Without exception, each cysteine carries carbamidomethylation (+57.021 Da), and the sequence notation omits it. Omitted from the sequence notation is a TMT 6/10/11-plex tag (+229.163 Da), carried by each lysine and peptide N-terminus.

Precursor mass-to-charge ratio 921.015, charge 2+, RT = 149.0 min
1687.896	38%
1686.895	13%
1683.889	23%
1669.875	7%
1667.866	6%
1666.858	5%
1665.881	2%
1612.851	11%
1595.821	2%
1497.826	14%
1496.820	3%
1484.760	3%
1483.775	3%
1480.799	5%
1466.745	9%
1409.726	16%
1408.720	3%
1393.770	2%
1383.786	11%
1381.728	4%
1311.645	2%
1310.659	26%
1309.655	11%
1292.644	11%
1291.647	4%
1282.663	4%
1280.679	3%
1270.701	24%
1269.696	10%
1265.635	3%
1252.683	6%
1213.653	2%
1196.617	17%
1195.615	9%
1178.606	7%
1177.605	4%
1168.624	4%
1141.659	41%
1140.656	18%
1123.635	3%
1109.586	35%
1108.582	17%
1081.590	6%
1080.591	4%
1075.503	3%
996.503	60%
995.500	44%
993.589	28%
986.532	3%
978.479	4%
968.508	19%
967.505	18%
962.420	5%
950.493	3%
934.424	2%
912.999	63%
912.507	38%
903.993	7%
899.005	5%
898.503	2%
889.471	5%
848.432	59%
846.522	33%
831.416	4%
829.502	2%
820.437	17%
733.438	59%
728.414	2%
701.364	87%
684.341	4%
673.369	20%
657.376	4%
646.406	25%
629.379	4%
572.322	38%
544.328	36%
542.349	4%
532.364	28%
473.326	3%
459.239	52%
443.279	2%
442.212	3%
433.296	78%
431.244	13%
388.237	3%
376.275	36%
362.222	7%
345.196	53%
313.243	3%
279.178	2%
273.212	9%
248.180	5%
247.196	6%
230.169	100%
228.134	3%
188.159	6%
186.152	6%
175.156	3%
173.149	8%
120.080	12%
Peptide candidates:
- DNLEFFLSNVGK - firm, 99%
Molecular formula: C79[13C]8H135N17[15N]2O24
Calculated mass: 1840.0136 Da
Intensity explained: 61%
Protein match: Fatty acid synthase (FASN, A0ABI7YDG3)
Protein positions: 944-955
Taxon: Felis catus
Residues whose order the peaks leave open: none
Interpreted peaks: immonium F = 120.080, internal-NL = 228.134, whole tag = 230.169, b1 = 345.196, y1 = 376.275, a2 = 431.244, y2 = 433.296, b2-NH3 = 442.212, b2 = 459.239, y3 = 532.364, a3 = 544.328, b3 = 572.322, y4-NH3 = 629.379, y4 = 646.406, a4 = 673.369, b4-NH3 = 684.341, b4 = 701.364, y5 = 733.438, a5 = 820.437, y6-NH3 = 829.502, y6 = 846.522, b5 = 848.432, a6 = 967.505, a6 13C = 968.508, b6-NH3 = 978.479, y7 = 993.589, b6 = 995.500, a7 = 1080.591, b7 = 1108.582, y8-NH3 = 1123.635, y8 = 1140.656, b8-H2O = 1177.605, b8 = 1195.615, y9-NH3 = 1252.683, y9 = 1269.696, b9-H2O = 1291.647, b9 = 1309.655, b10 = 1408.720, y11 = 1496.820

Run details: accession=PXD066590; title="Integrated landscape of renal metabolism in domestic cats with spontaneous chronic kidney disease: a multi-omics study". Source species: Felis catus. For digestion, trypsin was used. MS used: Orbitrap Fusion Lumos.